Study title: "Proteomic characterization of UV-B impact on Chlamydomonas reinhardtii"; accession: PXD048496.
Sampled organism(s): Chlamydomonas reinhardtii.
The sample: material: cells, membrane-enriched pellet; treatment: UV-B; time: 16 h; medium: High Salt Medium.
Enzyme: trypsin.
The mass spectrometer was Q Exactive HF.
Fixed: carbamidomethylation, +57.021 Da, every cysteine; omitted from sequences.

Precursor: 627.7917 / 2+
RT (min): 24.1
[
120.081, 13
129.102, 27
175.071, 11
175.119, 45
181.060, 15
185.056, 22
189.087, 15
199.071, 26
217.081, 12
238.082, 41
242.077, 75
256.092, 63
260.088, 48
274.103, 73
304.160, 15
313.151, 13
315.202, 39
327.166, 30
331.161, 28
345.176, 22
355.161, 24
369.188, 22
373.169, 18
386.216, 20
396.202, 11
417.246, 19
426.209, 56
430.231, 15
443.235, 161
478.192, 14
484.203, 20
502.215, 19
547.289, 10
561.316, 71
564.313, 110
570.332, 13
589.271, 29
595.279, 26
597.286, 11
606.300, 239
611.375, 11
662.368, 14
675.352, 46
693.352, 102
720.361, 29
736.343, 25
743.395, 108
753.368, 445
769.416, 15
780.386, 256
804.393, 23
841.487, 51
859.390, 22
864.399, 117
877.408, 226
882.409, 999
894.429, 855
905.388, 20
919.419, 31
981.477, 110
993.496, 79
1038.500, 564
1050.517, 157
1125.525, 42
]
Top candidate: [Acetyl]-SSGVEFYGPNR [80%] or anything else [20%]
Measured neutral mass: 1253.569 Da
Peak labels: 175.119 is y1, 386.216 is y3, 443.235 is y4, 606.300 is y5, 753.368 is y6, 882.409 is y7, 981.477 is y8, 1038.500 is y9, 1125.525 is y10, 217.081 is b2, 274.103 is b3, 373.169 is b4, 502.215 is b5, 369.188 is y3-NH3, 426.209 is y4-NH3, 589.271 is y5-NH3, 736.343 is y6-NH3, 864.399 is y7-H2O, 199.071 is b2-H2O, 256.092 is b3-H2O, 355.161 is b4-H2O, 484.203 is b5-H2O, 189.087 is a2, 345.176 is a4, 120.081 is imm F